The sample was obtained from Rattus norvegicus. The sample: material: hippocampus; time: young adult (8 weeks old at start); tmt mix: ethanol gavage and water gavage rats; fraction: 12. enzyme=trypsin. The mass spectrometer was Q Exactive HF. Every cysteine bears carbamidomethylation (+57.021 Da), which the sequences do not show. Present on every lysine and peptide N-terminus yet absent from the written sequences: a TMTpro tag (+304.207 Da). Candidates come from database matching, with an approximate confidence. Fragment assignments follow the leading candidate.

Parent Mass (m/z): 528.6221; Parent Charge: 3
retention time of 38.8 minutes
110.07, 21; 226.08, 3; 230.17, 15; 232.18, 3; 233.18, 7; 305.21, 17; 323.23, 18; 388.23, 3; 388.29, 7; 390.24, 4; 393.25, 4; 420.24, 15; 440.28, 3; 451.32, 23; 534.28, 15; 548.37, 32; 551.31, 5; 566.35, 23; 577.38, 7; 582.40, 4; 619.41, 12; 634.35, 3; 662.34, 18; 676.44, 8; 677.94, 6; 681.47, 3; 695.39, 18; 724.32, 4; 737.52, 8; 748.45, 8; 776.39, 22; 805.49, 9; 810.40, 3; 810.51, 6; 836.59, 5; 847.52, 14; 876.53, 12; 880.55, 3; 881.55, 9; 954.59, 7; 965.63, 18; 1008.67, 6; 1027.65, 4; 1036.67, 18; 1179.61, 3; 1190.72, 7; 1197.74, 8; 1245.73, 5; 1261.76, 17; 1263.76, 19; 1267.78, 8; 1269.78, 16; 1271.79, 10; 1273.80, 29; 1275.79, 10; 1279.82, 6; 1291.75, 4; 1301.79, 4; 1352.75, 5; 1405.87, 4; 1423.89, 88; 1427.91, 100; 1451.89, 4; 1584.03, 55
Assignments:
| m/z | ion |
|---|---|
| 451.32 | y1 |
| 566.35 | y2 |
| 776.39 | b4 |
| 695.39 | y3 |
| 662.34 | b3 |
| 305.21 | intact tag |
| 534.28 | b2 |
| 420.24 | b1 |
| 634.35 | a3 |
Ranked matches:
1. DNQNLEDK (confidence 0.99)
Modifications: only the fixed ones
Calculated mass: 1582.8448 Da
Matched intensity: 18%
Backbone bonds with an ion: 7 of 7
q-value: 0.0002